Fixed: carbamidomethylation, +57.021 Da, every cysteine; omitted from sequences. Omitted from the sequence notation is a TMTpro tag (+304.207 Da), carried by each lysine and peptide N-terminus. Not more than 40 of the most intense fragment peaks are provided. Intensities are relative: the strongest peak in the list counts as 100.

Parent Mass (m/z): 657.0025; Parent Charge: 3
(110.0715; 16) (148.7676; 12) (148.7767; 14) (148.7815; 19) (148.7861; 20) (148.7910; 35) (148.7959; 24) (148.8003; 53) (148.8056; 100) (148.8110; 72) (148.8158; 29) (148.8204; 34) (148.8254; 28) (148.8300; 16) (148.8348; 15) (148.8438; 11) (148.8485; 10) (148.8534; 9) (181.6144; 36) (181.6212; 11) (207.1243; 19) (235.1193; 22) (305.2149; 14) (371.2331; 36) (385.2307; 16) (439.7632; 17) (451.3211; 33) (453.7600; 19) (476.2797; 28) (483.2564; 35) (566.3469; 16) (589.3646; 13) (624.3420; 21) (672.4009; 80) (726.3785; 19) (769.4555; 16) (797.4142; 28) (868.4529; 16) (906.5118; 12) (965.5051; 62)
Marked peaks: y1 451.32 | y2 566.35 | y3 726.38 | y4 797.41 | y5 868.45 | y6 965.51 | y6++ 483.26 | b2 476.28 | b3 589.36 | b4-H3PO4 672.40 | b5-H3PO4 769.46 | b6-H3PO4 906.51 | b6-H3PO4++ 453.76 | precursor-H3PO4+++ 624.34 | imm(H) 110.07 | intact tag 305.21
Call: GNLT[Phospho]PHPAACDK
Probability: 99%
PTMs: phosphorylation on T4
Chemical formula: C69[13C]14H136N19[15N]4O27PS
Precursor error: +3.6 ppm
Explained intensity: 39%
Backbone bonds with an ion: 8 of 11
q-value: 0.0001
Protein match: Peregrin (Brpf1, B2RRD7)
Position in protein: 841-852
Neutral mass: 1967.986 Da
Stretches of unproven order: G1-N2, T4-H6

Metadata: Sample from Mus musculus. Experimental condition: strain: C57BL/6J; material: substantia nigra; extract: phosphopeptide enrichment (Fe-NTA); method: TMTpro multiplex, Orbitrap LC-MS/MS; mixed conditions: alpha-synuclein monomer or preformed fibril injection, normoxia (21% oxygen) or hypoxia (11% oxygen). Protease used: trypsin. Fragmentation was carried out by HCD.